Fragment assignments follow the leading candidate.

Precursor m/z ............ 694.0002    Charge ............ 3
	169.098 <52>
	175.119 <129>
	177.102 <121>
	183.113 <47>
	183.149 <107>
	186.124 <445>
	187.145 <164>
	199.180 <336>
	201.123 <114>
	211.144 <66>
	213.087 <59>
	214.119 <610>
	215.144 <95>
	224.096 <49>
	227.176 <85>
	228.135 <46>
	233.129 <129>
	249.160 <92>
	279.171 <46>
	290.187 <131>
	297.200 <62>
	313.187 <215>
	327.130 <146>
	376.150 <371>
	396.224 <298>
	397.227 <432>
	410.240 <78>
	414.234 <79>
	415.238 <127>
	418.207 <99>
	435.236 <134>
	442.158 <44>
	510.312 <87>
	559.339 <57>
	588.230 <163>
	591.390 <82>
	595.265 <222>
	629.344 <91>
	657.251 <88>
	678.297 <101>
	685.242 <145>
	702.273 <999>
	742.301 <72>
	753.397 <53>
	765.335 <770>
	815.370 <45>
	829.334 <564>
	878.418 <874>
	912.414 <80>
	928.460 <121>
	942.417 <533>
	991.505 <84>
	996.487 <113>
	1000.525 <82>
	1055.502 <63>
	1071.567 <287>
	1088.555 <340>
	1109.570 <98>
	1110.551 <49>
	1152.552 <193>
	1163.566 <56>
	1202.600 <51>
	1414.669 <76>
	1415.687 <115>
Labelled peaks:
175.119,y(1)
435.236,y(3)
595.265,y(4)
742.301,y(5)
829.334,y(6)
942.417,y(7)
1055.502,y(8)
1152.552,y(9)
227.176,b(2)
418.207,y(3)-NH3
765.335,y(6)-CH4SO
878.418,y(7)-CH4SO
991.505,y(8)-CH4SO
1088.555,y(9)-CH4SO
1202.600,y(10)-CH4SO
199.180,a(2)
327.130,internal-PDN
376.150,internal-PYD
442.158,internal-DPDN
588.230,internal-PYDPD
702.273,internal-PYDPDN
Putative peptide: IIPYDPDNPLISM[Oxidation]C[Carbamidomethyl]PYR
Certainty: 0.99
PTMs: oxidation on M13 and carbamidomethylation on C14 | Mass error: -0.8 ppm | Intensity explained: 53% | Bond coverage: 9 of 16 | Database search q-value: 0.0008 | Taxon: Mus musculus | Cleavage: one end was not made by the enzyme

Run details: The material is from Mus musculus. Experimental condition: strain: C57BL/6; material: knee joint cartilage; health: osteoarthritis (anterior cruciate ligament transection). The protease used was trypsin. The instrument in this experiment was Q Exactive HF.